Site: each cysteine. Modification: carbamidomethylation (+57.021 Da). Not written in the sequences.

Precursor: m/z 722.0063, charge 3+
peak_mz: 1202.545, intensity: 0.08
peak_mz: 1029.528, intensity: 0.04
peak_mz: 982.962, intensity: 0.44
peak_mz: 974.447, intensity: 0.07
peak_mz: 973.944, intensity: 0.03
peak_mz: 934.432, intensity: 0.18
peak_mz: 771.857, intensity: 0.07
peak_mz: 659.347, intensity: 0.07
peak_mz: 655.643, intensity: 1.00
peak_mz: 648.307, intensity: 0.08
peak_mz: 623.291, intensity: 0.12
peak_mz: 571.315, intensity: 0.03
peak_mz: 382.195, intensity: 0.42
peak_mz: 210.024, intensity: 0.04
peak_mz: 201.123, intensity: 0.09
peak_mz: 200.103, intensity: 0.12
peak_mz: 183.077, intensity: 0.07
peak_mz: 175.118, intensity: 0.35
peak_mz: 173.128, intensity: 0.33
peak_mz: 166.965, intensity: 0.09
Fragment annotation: [(175.118, "y1 +R"), (382.195, "y6(2+)"), (771.857, "y13(2+)"), (934.432, "y16(2+) +PLD"), (623.291, "y16(3+)"), (982.962, "y17(2+) +P"), (655.643, "y17(3+)"), (200.103, "b2 +AQ"), (974.447, "y17-17(2+)"), (183.077, "b2-17")]
Potential peptides:
1. AQPPLDFDLMASDYRPGDR (confidence 90%)
Modified residues: none; Chemical formula: C94H142N26O31S; Precursor error: -3.9 ppm; Explained intensity: 77%; Protein match: RecBCD enzyme subunit RecC (recC, Q88DZ4); Location: 705-723; Protein's organism: Pseudomonas putida

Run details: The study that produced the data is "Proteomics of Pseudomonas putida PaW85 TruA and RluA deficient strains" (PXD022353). organism=Pseudomonas putida KT2440. The sample: strain: PaW85 (KT2440 isogenic); material: whole cells; genotype: rluA deletion; medium: M9 glucose + casamino acids; time: mid-log phase. Proteins were digested with trypsin. MS used: LTQ Orbitrap XL.